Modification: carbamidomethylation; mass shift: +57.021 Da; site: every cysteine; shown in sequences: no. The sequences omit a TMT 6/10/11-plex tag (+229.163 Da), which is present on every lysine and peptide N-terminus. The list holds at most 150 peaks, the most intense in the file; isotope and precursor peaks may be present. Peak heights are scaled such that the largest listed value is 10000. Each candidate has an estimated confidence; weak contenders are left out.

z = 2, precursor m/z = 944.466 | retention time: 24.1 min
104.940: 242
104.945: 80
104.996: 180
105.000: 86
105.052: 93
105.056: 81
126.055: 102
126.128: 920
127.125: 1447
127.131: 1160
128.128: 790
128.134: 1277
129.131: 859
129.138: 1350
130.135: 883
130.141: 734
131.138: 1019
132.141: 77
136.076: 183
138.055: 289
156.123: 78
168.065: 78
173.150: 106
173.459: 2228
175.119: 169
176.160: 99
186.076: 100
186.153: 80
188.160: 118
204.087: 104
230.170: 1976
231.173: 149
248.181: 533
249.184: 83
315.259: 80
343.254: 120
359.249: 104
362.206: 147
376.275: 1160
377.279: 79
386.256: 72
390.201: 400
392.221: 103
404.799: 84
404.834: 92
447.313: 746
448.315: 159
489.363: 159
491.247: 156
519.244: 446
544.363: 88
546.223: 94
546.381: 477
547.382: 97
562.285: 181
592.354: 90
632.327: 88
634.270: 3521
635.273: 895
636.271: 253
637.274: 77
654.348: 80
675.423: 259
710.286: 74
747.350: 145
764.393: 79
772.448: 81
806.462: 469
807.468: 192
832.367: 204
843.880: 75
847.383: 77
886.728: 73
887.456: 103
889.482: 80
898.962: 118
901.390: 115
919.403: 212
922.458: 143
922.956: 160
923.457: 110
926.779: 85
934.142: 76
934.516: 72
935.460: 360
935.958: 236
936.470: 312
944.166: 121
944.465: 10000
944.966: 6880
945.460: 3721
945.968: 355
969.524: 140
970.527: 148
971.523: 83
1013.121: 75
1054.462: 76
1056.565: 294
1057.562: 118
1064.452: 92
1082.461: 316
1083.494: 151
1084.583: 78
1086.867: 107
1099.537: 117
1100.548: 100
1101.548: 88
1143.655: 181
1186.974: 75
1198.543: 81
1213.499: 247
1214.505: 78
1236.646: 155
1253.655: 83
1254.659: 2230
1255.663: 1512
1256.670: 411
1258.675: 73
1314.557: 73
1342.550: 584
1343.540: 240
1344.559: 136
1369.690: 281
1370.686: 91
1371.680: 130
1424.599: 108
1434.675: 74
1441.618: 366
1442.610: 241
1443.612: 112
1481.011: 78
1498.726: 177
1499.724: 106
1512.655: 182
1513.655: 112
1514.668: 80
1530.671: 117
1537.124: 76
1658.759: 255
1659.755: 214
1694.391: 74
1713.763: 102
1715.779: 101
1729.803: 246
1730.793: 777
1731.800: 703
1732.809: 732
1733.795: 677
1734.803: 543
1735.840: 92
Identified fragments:
m/z 376.275: y1
m/z 447.313: y2
m/z 546.381: y3
m/z 675.423: y4
m/z 806.462: y5
m/z 969.524: y6
m/z 1056.565: y7
m/z 1254.659: y9
m/z 1369.690: y10
m/z 1498.726: y11
m/z 390.201: b1
m/z 519.244: b2
m/z 634.270: b3
m/z 832.367: b5
m/z 919.403: b6
m/z 1082.461: b7
m/z 1213.499: b8
m/z 1342.550: b9
m/z 1441.618: b10
m/z 1512.655: b11
m/z 359.249: y1-NH3
m/z 1236.646: y9-H2O
m/z 901.390: b6-H2O
m/z 1064.452: b7-H2O
m/z 362.206: a1
m/z 491.247: a2
m/z 1314.557: a9
m/z 935.460: prec-H2O²⁺
m/z 944.465: prec²⁺
m/z 136.076: Imm-Y
m/z 230.170: intact tag
m/z 126.128: reporter
m/z 127.125: reporter
m/z 127.131: reporter
m/z 128.128: reporter
m/z 128.134: reporter
m/z 129.131: reporter
m/z 129.138: reporter
m/z 130.135: reporter
m/z 130.141: reporter
m/z 131.138: reporter
m/z 132.141: reporter iso1
m/z 231.173: intact tag iso1
m/z 377.279: y1 iso1
m/z 448.315: y2 iso1
m/z 547.382: y3 iso1
m/z 635.273: b3 iso1
m/z 636.271: b3 iso2
m/z 637.274: b3 iso3
m/z 807.468: y5 iso1
m/z 935.958: prec-H2O²⁺ iso1
m/z 944.966: prec²⁺ iso1
m/z 945.460: prec²⁺ iso2
m/z 945.968: prec²⁺ iso3
m/z 970.527: y6 iso1
m/z 971.523: y6 iso2
m/z 1057.562: y7 iso1
m/z 1214.505: b8 iso1
m/z 1255.663: y9 iso1
m/z 1256.670: y9 iso2
m/z 1370.686: y10 iso1
m/z 1371.680: y10 iso2
m/z 1442.610: b10 iso1
m/z 1443.612: b10 iso2
m/z 1499.724: y11 iso1
m/z 1513.655: b11 iso1
m/z 1514.668: b11 iso2
Top candidate: CEDPTSYMEVAK
Probability correct: 99%
Close rivals: -
Modified residues: only the fixed ones | Chemical formula: C75[13C]8H132N16[15N]2O27S2 | Theoretical neutral mass: 1886.9160 Da | Intensity explained: 78% | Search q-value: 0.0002 | Protein match: Proton-coupled zinc antiporter SLC30A1 (SLC30A1, Q9Y6M5) | Residues: 390-401 | Organism: Homo sapiens

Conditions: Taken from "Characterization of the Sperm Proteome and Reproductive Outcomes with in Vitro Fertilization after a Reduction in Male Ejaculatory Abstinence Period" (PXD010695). Sample origin: Homo sapiens. Experimental condition: material: sperm from semen; clinical group: normal. Digestion of the proteins employed trypsin. Acquisition details: instrument Orbitrap Fusion, fragmentation HCD.